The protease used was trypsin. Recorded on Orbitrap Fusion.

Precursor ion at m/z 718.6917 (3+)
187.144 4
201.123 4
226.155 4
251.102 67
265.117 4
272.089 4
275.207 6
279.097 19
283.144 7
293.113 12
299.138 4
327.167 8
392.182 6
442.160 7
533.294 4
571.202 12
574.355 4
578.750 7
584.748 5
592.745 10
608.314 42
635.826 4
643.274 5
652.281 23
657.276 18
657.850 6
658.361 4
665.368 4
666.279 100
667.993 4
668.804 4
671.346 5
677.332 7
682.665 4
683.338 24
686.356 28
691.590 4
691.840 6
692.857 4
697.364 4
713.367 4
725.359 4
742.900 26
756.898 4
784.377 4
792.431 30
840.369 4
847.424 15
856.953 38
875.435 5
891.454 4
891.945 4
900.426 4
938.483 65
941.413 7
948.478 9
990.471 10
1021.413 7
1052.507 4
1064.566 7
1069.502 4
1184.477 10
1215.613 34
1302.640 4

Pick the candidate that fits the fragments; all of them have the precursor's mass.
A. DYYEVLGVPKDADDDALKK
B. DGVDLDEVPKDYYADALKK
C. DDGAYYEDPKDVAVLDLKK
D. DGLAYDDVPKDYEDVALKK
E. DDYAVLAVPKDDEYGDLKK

Best fit: A

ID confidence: very strong
Ions assigned:
251.102: a2
938.483: y17++
608.314: y11++
856.953: y16++
1215.613: y11
792.431: y15++
686.356: y13++
742.900: y14++
279.097: b2
293.113: int YE
571.202: b4
990.471: y9
442.160: b3
657.850: y12++
275.207: y2
392.182: int YEV
875.435: y8
265.117: int YE-CO
574.355: y5
840.369: b7
226.155: int PK